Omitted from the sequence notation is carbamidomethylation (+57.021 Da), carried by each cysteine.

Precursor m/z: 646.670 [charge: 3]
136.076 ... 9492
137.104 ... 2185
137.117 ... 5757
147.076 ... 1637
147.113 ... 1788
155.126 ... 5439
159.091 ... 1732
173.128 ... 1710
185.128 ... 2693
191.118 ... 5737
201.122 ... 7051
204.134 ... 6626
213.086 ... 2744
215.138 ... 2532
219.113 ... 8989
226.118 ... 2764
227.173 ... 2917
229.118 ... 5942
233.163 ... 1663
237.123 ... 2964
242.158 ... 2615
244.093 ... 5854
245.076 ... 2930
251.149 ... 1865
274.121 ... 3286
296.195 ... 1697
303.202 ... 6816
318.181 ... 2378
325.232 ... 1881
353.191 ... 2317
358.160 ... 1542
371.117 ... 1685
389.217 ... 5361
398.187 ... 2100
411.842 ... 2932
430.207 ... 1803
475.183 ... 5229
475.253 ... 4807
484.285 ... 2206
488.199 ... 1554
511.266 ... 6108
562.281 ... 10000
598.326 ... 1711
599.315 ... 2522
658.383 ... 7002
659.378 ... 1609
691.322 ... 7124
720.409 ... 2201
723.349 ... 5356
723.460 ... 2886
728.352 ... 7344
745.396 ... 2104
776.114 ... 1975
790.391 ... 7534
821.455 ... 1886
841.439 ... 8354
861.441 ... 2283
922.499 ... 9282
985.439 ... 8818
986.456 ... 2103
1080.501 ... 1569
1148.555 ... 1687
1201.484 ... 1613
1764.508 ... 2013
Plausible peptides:
1) FALGIFAINEAVESGDVGK as its M+1 isotope (likely)
2) FALGIFAIN(+0.98)EAVESGDVGK (long shot)
The extra dalton could be deamidation or an isotope peak.
Protein: Ras GTPase-activating-like protein IQGAP1 (IQGAP1, P46940); Location: 623-641; Precursor neutral mass: 1936.988 Da (M+1 peak)
Annotation, taking the likeliest candidate: 147.113 is y1 | 191.118 is a2 | 204.134 is y2 | 219.113 is b2 | 303.202 is y3 | 318.181 is internal GIF | 389.217 is b4 | 475.253 is y5 | 484.285 is b5-H2O | 562.281 is y6 | 691.322 is y7 | 720.409 is b7 | 790.391 is y8 | 861.441 is y9

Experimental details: Sample source (organism): Homo sapiens. The sample: material: eutopic endometrial stromal cells; method: SILAC spike-in standard, Q Exactive LC-MS/MS. Digestion: trypsin. Precursor fragmentation: HCD.